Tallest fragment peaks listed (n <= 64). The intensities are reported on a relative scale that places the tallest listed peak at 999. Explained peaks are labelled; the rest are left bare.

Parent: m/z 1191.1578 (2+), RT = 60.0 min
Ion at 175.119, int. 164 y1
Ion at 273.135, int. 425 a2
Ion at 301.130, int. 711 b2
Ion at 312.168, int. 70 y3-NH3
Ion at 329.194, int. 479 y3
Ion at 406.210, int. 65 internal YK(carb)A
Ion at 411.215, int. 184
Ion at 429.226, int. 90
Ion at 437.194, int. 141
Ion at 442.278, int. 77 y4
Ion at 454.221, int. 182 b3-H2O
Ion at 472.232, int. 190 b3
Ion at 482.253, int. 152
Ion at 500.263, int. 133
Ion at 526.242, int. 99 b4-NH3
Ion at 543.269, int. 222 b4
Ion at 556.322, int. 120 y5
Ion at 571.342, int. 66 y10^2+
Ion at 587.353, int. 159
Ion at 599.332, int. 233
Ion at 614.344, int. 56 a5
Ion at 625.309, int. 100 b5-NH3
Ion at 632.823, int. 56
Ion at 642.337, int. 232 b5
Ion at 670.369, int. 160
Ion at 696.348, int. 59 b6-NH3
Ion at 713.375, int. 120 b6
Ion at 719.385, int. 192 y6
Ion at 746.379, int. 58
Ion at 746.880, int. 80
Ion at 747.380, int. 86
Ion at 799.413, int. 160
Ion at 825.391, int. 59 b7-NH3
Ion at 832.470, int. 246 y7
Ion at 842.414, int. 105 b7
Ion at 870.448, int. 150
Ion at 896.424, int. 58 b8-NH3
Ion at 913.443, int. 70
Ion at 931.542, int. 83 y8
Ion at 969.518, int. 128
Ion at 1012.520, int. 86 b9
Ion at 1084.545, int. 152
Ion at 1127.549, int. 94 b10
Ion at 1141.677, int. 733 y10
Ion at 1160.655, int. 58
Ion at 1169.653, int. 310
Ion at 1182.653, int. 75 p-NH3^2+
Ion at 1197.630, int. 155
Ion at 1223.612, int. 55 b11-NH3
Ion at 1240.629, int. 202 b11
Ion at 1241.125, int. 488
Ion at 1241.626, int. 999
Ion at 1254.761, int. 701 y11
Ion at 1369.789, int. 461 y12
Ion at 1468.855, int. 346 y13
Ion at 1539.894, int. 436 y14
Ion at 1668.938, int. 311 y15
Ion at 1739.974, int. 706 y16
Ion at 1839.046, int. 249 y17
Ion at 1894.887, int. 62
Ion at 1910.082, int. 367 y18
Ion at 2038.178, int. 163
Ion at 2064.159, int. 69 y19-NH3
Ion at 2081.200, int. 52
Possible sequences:
1. HYK(carb)AVAEAVDLPLVLYNIPGR (90%)
Mods: carbamylation on K3
Theoretical neutral mass: 2380.2903 Da
Matched intensity: 67%
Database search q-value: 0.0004
Protein's organism: Candidatus Nitrospira
Precursor neutral mass: 2380.301 Da

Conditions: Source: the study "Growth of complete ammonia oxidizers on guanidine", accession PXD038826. In terms of species, the sample is from Candidatus Nitrospira inopinata. The digesting enzyme was trypsin. Instrument: Q Exactive HF; fragmentation: HCD.